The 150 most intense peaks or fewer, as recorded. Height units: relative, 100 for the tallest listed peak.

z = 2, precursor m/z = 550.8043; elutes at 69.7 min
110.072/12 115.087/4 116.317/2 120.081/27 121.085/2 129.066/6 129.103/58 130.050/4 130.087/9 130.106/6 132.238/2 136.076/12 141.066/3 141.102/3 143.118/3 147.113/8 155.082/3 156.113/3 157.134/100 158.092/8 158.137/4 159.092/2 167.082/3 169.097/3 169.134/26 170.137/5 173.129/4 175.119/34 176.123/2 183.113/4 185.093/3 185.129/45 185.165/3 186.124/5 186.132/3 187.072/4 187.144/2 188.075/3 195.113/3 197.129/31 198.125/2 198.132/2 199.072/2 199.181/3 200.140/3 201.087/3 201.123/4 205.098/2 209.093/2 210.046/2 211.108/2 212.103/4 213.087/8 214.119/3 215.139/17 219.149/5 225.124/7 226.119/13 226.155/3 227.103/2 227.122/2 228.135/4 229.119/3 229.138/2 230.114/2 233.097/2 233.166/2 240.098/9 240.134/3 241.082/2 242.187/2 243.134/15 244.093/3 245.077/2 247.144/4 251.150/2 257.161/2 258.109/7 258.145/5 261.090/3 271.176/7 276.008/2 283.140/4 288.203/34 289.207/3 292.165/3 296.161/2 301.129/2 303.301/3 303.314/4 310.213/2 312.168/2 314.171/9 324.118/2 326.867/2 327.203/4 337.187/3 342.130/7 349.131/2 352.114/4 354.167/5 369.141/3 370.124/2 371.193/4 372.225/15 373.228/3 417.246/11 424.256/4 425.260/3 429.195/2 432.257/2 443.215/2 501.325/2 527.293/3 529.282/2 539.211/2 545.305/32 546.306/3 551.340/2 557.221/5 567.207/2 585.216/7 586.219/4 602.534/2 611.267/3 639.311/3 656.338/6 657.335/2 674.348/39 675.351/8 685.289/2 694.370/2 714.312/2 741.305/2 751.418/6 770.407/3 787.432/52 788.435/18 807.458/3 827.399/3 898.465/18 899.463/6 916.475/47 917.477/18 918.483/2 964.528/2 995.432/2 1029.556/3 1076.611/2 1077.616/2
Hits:
#1 ALELEQELR 0.99
Calculated monoisotopic mass: 1099.5873 Da | Error: +6.1 ppm | Intensity explained: 53% | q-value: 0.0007 | Precursor neutral mass: 1099.594 Da | Stretches of unproven order: none
Assignments: 157.134 a2, 158.092 y1-NH3, 158.137 a2 M+1, 175.119 y1, 176.123 y1 M+1, 185.129 b2, 186.132 b2 M+1, 215.139 LE-CO internal, 225.124 LE-H2O internal, 230.114 EQ-CO internal, 240.098 EQ-H2O internal, 243.134 LE internal, 258.109 EQ internal, 271.176 y2-NH3, 288.203 y2, 289.207 y2 M+1, 296.161 b3-H2O, 314.171 b3, 371.193 LEQ internal, 417.246 y3, 527.293 y4-H2O, 545.305 y4, 546.306 y4 M+1, 656.338 y5-H2O, 674.348 y5, 675.351 y5 M+1, 770.407 y6-NH3, 787.432 y6, 788.435 y6 M+1, 898.465 y7-H2O, 899.463 y7-H2O M+1, 916.475 y7, 917.477 y7 M+1, 918.483 y7 M+2, 1029.556 y8

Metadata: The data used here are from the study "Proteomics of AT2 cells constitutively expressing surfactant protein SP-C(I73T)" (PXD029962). Organism: Mus musculus. Recorded for this sample: strain: C57BL/6J; material: isolated lung alveolar type 2 cells; genotype: wild type (WT/CreERT). The enzyme used for digestion was trypsin. Fragmentation by HCD; spectra measured on Q Exactive HF.